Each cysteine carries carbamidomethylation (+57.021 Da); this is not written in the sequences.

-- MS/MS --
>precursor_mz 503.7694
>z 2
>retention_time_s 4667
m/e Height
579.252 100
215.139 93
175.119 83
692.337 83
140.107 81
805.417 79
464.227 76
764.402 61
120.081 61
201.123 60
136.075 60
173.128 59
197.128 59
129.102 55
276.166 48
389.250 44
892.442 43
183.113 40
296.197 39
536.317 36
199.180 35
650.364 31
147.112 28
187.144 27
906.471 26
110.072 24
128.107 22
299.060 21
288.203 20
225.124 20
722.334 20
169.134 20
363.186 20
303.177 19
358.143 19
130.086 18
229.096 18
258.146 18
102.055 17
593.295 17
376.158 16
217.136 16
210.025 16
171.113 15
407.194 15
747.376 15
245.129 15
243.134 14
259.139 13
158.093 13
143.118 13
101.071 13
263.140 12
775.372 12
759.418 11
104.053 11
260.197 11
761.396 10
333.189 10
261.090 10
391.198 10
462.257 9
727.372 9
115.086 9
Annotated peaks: 102.055 is a(1); 120.081 is immonium F; 158.093 is y(1)-NH3; 175.119 is y(1); 215.139 is a(2); 225.124 is b(2)-H2O; 243.134 is b(2); 259.139 is y(2)-NH3; 276.166 is y(2); 376.158 is int NNF; 389.250 is y(3); 536.317 is y(4); 650.364 is y(5); 747.376 is y(6)-NH3; 764.402 is y(6)
Match: ELNNFLTR (0.99)
Monoisotopic mass: 1005.5243 Da; Backbone bonds with an ion: 6 of 7; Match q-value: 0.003; From protein: 40S ribosomal protein S3 (DPMN_117223, A0A9D4KPG3); Location: 20-27; Specificity: one end was not made by the enzyme; Order not fixed by the main ion series: E1-L2

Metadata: Sample organism: Dreissena rostriformis bugensis. Enzymatic digestion was performed using trypsin. The instrument was Q Exactive HF-X.